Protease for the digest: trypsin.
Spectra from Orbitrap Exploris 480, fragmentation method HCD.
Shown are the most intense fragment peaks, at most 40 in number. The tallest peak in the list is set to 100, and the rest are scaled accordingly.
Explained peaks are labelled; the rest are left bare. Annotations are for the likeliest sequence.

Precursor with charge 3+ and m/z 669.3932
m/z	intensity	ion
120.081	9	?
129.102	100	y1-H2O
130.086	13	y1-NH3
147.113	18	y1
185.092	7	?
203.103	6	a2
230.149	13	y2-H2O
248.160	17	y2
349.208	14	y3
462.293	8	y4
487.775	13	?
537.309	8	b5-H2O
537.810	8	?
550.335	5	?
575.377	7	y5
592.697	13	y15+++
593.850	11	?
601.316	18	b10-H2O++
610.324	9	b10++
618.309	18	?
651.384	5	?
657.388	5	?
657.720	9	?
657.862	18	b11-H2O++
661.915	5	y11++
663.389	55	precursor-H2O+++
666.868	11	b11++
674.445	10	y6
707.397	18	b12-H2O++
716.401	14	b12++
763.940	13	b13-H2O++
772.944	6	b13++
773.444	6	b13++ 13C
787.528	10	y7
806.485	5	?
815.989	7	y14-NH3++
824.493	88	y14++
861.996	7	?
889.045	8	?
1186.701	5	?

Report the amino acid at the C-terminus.
Lysine, K.

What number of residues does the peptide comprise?
Length: 17 residues.

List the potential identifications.
ETKPVEREIHLVIITTK
Estimated probability: 0.99